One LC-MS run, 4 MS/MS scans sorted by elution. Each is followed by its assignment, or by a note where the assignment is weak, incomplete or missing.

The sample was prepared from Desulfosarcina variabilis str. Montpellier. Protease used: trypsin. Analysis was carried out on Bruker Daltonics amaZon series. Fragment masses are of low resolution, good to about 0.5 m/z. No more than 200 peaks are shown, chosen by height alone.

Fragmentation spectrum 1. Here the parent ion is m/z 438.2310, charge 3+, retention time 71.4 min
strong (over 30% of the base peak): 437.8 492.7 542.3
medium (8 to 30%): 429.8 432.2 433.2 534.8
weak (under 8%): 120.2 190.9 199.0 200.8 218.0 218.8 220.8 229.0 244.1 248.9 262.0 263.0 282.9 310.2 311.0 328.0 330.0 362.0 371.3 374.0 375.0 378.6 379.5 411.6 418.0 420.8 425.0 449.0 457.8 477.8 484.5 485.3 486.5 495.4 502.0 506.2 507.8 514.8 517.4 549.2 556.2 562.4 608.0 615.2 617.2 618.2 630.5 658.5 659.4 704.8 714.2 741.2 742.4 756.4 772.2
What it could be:
  DLVLDPGSRDPK isolated at M+1 - 98%
What each peak is:
ion	m/z
y10++	542.3
y9++	492.7
precursor-H2O+++	432.2
b10++	534.8
b3+	328.0
a2+	200.8
y2+	244.1
b2+	229.0
y7++	378.6
b5+	556.2

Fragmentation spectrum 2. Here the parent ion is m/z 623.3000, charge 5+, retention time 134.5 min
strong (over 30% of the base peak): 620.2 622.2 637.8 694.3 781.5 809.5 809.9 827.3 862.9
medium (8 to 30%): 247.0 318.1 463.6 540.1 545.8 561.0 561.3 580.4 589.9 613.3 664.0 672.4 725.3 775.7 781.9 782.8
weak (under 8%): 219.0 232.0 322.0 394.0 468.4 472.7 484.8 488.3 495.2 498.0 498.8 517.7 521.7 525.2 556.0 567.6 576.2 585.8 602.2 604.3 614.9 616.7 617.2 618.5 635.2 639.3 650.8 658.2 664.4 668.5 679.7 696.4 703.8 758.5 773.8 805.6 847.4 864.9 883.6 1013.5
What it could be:
  RLC[+57.0215]VNDN[+0.9840]NHPNNIYIDAIKPDGDKC[+57.0215]R - 20%
  RLC[+57.0215]VNDNNHPNNIYIDAIKPDGDKC[+57.0215]R isolated at M+1 - 20%
  RLC[+57.0215]VNDNN[+0.9840]HPNNIYIDAIKPDGDKC[+57.0215]R - 20%
  RLC[+57.0215]VNDNNHPN[+0.9840]NIYIDAIKPDGDKC[+57.0215]R - 20%
The 1 Da shift has two readings: isotope or deamidation.
What each peak is (best match):
ion	m/z
y12++	694.3
b13++	781.5
y11++	637.8
y2-NH3+ or y5++	318.1
b12++	725.3
y13++	775.7
y17+++	664.0
y10++	580.4
y4-NH3+	561.3
y7+	847.4
b6+	758.5
y5+	635.2

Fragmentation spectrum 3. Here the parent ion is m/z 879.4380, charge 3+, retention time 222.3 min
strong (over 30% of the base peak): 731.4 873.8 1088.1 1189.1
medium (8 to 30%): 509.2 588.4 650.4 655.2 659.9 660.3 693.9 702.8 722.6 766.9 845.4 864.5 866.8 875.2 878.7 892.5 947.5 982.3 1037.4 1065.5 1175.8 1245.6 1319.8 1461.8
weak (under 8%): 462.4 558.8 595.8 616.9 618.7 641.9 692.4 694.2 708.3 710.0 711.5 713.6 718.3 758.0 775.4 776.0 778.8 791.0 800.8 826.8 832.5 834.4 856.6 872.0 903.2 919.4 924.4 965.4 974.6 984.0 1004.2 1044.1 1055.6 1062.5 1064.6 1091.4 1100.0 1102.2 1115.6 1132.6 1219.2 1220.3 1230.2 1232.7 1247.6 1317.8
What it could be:
  ERFGVGIMDGIGSTEISHIFISN[+0.9840]R - 60%
What each peak is:
ion	m/z
y13++	731.4
b11+	1175.8
b11++	588.4
b17-H2O++	866.8
y13-H2O++	722.6
b13+	1319.8
y12++ or b14-NH3++	702.8
b13++	660.3
y13+	1461.8
b15++	775.4
b12++	616.9
b12+	1232.7
b10+	1062.5
y8+	974.6
y11+	1317.8

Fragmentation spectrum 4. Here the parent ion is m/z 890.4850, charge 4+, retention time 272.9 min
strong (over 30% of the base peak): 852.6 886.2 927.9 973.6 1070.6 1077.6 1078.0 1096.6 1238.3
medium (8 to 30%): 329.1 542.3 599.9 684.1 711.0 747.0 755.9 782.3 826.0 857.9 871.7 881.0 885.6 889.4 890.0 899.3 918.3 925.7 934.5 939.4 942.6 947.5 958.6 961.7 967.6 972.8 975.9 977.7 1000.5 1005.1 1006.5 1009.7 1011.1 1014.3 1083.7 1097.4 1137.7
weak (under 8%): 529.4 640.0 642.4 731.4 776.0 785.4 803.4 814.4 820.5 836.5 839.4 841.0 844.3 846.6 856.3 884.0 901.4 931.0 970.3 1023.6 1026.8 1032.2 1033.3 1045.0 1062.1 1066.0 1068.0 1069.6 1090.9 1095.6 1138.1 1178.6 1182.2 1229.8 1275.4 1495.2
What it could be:
  IKHQEIVIPGYAAAIVGDVEEELPGWTITVGPR isolated at M+1 - 85%
What each peak is:
ion	m/z
y17++	927.9
b31+++	1096.6
b16++	852.6
b30+++	1077.6
b23++	1238.3
b26+++	939.4
b17++	881.0
b23+++	826.0
y16++	899.3
y10+	1083.7
y18++	977.7
y3+	329.1
y10++	542.3
b8+	961.7
b13++	711.0
b6-H2O+	731.4
y6+	642.4
y11-H2O+	1178.6
y20++	1069.6
b11++	640.0
y5+	529.4